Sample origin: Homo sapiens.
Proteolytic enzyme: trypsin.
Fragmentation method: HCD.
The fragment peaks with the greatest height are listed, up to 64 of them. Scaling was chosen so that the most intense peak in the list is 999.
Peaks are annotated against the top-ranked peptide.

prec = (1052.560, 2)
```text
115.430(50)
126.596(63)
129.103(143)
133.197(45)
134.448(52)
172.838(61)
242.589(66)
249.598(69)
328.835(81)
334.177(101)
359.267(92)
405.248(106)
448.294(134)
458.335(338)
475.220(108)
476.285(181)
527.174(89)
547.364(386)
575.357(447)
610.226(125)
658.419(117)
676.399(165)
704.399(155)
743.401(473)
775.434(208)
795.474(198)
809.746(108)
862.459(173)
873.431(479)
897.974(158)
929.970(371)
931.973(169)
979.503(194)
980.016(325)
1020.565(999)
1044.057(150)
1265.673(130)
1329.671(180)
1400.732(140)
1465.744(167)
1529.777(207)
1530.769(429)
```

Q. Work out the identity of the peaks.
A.
y3 +LVK 359.27
y4 +V 458.34
y6 +AE 658.42
y7 +H 795.47
y12 1329.67
y13 +A 1400.73
y14 +E 1529.78
y17(2+) +YAV 931.97
b3 +KIY 405.25
b4 +A 476.29
b5 +V 575.36
b6 +E 704.40
b7 +A 775.43
b8 +S 862.46
b16(2+) 873.43
b17(2+) +L 929.97
b18(2+) +V 979.50
y1-H2O 129.10
y18-NH3(2+) 980.02
a4 448.29
a5 547.36
parent-CH4SO(2+) 1020.57
parent-NH3(2+) 1044.06
YAV internal 334.18

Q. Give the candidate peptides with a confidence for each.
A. KIYAVEASTM(ox)AQHAEVLVK (prob. 99%)

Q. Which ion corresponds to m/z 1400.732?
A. The ion at m/z 1400.732 is y13, corresponding to the last 13 residues (ASTMAQHAEVLVK), charge 1+.

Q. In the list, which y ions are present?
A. y3, y4, y6, y7, y12, y13, y14 and y17.

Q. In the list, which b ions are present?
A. b3, b4, b5, b6, b7, b8, b16, b17 and b18.